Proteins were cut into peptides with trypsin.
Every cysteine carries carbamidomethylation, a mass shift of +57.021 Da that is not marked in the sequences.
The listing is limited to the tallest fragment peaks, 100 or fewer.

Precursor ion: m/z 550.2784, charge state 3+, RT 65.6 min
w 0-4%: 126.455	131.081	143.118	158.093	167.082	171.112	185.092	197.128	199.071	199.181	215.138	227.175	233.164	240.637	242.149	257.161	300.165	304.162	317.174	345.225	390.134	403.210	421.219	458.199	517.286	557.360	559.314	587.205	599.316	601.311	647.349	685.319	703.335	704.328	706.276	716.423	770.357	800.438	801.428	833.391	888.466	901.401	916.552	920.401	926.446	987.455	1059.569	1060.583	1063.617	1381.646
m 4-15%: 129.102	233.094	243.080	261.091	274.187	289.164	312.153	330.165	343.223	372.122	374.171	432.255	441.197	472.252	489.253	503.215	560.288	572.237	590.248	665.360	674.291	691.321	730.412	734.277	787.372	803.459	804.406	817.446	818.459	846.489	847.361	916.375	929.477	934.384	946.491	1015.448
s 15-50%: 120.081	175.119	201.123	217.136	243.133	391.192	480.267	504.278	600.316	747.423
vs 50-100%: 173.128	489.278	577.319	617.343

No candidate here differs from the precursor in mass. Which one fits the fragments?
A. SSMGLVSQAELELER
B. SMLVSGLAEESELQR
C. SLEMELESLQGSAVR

The peptide is SLEMELESLQGSAVR (C).

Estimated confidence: 99%
Marked peaks:
175.119	y1
274.187	y2
345.225	y3
432.255	y4
489.278	y5
617.343	y6
730.412	y7
817.446	y8
946.491	y9
1059.569	y10
201.123	b2
330.165	b3
590.248	b5
703.335	b6
158.093	y1-NH3
257.161	y2-NH3
472.252	y5-NH3
599.316	y6-H2O
600.316	y6-NH3
300.165	y6-H2O++
800.438	y8-NH3
929.477	y9-NH3
312.153	b3-H2O
572.237	b5-H2O
685.319	b6-H2O
901.401	b8-H2O
173.128	a2
143.118	int AV-CO
171.112	int AV
215.138	int LE-CO
233.094	int EM-CO
242.149	int LQ
243.080	int EM-H2O
243.133	int LE
261.091	int EM
372.122	int EME-H2O
374.171	int LEM
390.134	int EME
503.215	int LEME
Probable second peptide in the scan: ASCMHFISVILSER, charge 3, m/z 550.61; its peaks: y2 304.162, y3 391.192, y4 504.278, b5 587.205, b6 734.277, y7 803.459, b7 847.361, b8 934.384, y9 1063.617